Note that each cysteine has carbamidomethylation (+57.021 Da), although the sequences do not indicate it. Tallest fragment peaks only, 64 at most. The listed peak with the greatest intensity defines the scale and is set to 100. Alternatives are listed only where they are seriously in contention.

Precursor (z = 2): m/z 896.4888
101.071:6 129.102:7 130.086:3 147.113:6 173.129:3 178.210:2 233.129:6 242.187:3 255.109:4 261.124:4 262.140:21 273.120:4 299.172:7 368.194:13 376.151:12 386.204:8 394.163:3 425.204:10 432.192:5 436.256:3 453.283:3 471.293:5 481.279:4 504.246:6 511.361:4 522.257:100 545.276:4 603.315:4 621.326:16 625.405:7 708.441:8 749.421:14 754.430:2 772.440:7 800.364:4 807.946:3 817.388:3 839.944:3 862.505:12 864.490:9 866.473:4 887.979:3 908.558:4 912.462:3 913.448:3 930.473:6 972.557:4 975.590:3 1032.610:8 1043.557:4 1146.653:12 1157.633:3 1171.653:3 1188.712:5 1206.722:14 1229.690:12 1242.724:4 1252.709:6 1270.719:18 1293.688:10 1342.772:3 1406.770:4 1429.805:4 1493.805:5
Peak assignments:
y1	147.11
y2	262.14
y3	425.20
y4	522.26
y5	621.33
y6	749.42
y7	862.51
y8	975.59
y9	1032.61
y10	1146.65
y11	1293.69
y12	1406.77
y13	1493.81
y15++	839.94
b3	299.17
b4	386.20
b8	817.39
b9	930.47
b10	1043.56
b11	1171.65
b12	1270.72
y1-H2O	129.10
y1-NH3	130.09
y4-H2O	504.25
y5-H2O	603.32
y11-CH4SO	1229.69
y12-CH4SO	1342.77
y13-CH4SO	1429.81
y15-CH4SO++	807.95
b4-H2O	368.19
b5-H2O	481.28
b8-NH3	800.36
b9-CH4SO	866.47
b9-H2O	912.46
b9-NH3	913.45
b12-CH4SO	1206.72
b12-H2O	1252.71
a12	1242.72
p-CH4SO++	864.49
p-NH3++	887.98
int. IM(+15.99)-CO	233.13
int. IK	242.19
int. GQS-H2O	255.11
int. IM(+15.99)	261.12
int. GQS	273.12
int. PYD	376.15
int. IM(+15.99)NG	432.19
Q immonium	101.07
Peptide call: IGQSIM(+15.99)NGIIKVPYDK
Estimated probability: 0.99
Formula: C80H134N20O24S
Share of listed intensity explained: 86%

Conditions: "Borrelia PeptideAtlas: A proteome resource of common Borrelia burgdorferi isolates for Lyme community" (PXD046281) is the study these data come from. Origin (species): Borreliella burgdorferi. Sample details: run type: fraction series; strain: B31-5A4; extract: total proteome, high pH reversed-phase fractionation; fraction: fraction 2.